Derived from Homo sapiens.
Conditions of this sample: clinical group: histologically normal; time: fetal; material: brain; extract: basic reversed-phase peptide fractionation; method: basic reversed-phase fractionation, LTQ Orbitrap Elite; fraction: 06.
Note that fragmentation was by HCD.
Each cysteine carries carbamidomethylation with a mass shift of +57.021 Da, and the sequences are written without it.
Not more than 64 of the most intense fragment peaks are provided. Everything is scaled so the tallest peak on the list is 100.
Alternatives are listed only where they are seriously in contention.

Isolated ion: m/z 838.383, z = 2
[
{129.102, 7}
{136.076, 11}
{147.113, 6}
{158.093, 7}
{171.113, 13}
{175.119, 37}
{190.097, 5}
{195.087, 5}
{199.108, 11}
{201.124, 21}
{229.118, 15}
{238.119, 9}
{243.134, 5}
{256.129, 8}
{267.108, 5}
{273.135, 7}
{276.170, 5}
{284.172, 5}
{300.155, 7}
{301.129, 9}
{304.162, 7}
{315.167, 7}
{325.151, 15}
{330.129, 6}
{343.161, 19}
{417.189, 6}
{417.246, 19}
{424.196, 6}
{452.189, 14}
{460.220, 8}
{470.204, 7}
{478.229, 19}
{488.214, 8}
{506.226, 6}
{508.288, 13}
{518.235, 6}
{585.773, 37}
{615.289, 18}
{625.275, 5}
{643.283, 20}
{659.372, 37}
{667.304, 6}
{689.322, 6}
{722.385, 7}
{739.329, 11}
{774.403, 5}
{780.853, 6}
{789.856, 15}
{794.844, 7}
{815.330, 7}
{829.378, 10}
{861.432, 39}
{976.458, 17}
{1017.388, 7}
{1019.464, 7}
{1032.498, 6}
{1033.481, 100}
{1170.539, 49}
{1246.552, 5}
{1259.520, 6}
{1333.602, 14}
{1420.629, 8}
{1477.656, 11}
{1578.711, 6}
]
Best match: PTGSYHGDSDLQ[Deamidated]LER, probability 0.99
Modified residues: deamidation on Q12
Elemental formula: C70H106N20O28
Intensity explained: 83%
Backbone bonds with an ion: 13 of 14
Residues whose order the peaks leave open: L11-Q12
Fragment annotation:
[
{129.102, 7} (n/a)
{136.076, 11} (imm(Y))
{147.113, 6} (n/a)
{158.093, 7} (y1-17)
{171.113, 13} (a2)
{175.119, 37} (y1)
{190.097, 5} (n/a)
{195.087, 5} (internal HG)
{199.108, 11} (b2)
{201.124, 21} (internal DL-28)
{229.118, 15} (internal DL)
{238.119, 9} (b3-18)
{243.134, 5} (internal LQ[Deamidated])
{256.129, 8} (b3)
{267.108, 5} (n/a)
{273.135, 7} (internal YH-28)
{276.170, 5} (n/a)
{284.172, 5} (n/a)
{300.155, 7} (n/a)
{301.129, 9} (internal YH)
{304.162, 7} (y2)
{315.167, 7} (a4)
{325.151, 15} (b4-18)
{330.129, 6} (n/a)
{343.161, 19} (b4)
{417.189, 6} (n/a)
{417.246, 19} (y3)
{424.196, 6} (n/a)
{452.189, 14} (n/a)
{460.220, 8} (n/a)
{470.204, 7} (n/a)
{478.229, 19} (a5)
{488.214, 8} (b5-18)
{506.226, 6} (b5)
{508.288, 13} (n/a)
{518.235, 6} (n/a)
{585.773, 37} (y10^2)
{615.289, 18} (a6)
{625.275, 5} (b6-18)
{643.283, 20} (b6)
{659.372, 37} (y5)
{667.304, 6} (y11^2)
{689.322, 6} (n/a)
{722.385, 7} (n/a)
{739.329, 11} (y13^2)
{774.403, 5} (y6)
{780.853, 6} (y14-18^2)
{789.856, 15} (y14^2)
{794.844, 7} (n/a)
{815.330, 7} (b8)
{829.378, 10} (prec-18^2)
{861.432, 39} (y7)
{976.458, 17} (y8)
{1017.388, 7} (b10)
{1019.464, 7} (n/a)
{1032.498, 6} (n/a)
{1033.481, 100} (y9)
{1170.539, 49} (y10)
{1246.552, 5} (n/a)
{1259.520, 6} (b12)
{1333.602, 14} (y11)
{1420.629, 8} (y12)
{1477.656, 11} (y13)
{1578.711, 6} (y14)
]